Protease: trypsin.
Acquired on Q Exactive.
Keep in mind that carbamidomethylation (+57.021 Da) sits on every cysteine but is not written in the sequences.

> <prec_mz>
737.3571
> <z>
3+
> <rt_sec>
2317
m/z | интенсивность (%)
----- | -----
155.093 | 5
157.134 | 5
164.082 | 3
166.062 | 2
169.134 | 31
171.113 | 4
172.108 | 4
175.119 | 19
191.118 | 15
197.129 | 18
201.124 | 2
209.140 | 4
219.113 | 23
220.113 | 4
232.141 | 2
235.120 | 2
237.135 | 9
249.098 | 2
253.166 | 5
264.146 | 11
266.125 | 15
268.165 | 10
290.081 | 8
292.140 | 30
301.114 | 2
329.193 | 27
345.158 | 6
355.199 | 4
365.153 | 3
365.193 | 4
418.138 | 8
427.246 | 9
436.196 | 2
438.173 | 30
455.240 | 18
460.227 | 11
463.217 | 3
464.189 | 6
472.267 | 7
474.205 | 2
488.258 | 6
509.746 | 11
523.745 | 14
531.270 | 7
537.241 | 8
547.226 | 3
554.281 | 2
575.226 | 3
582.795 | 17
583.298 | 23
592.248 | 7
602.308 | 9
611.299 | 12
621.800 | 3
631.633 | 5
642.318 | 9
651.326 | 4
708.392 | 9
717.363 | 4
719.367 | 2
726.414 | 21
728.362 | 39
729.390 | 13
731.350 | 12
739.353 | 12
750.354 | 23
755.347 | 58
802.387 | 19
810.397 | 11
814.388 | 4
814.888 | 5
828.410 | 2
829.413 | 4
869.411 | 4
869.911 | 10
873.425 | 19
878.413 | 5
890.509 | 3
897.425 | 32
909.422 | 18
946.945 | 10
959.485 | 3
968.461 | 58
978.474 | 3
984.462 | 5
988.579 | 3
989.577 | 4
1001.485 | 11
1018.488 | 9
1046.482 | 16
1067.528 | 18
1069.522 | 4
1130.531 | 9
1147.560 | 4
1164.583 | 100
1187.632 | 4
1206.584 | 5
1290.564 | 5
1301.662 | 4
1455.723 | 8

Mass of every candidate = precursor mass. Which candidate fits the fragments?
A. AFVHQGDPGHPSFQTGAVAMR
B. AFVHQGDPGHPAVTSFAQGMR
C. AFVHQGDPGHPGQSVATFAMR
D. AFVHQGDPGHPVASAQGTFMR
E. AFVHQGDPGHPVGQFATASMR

Final answer: D, AFVHQGDPGHPVASAQGTFMR. Matched ions (b and y): 19 for A, 20 for B, 19 for C, 24 for D and 21 for E.

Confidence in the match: 0.99
Ions assigned: y1 = 175.119, y4 = 554.281, y5 = 611.299, y6 = 739.353, y7 = 810.397, y8 = 897.425, y9 = 968.461, y10 = 1067.528, y11 = 1164.583, y11^2 = 582.795, y12^2 = 651.326, y14 = 1455.723, y14^2 = 728.362, y16^2 = 814.388, y17^2 = 878.413, y18^2 = 946.945, y18^3 = 631.633, b2 = 219.113, b4 = 455.240, b5 = 583.298, b7 = 755.347, b9 = 909.422, b10 = 1046.482, b10^2 = 523.745, b12^2 = 621.800, y11-NH3 = 1147.560, y12-H2O^2 = 642.318, y17-H2O^2 = 869.411, y17-NH3^2 = 869.911, a2 = 191.118, a4 = 427.246, a10 = 1018.488, prec-H2O^3 = 731.350, PV-CO internal = 169.134, VA internal = 171.113, PV internal = 197.129, VH-CO internal = 209.140, HP internal = 235.120, VH internal = 237.135, HQ internal = 266.125, PVA internal = 268.165, PGH internal = 292.140, QGD internal = 301.114, PVAS internal = 355.199, VHQ internal = 365.193, HQGD internal = 438.173, y16^2 M+1 = 814.888
Looks chimeric with: ALCEQAAEAAMPGR (2+), giving y2 = 232.141, y3 = 329.193, b3 = 345.158, b4 = 474.205, y5 = 531.270, y6 = 602.308, y8 = 802.387, y9 = 873.425, y10 = 1001.485, y11 = 1130.531, y12 = 1290.564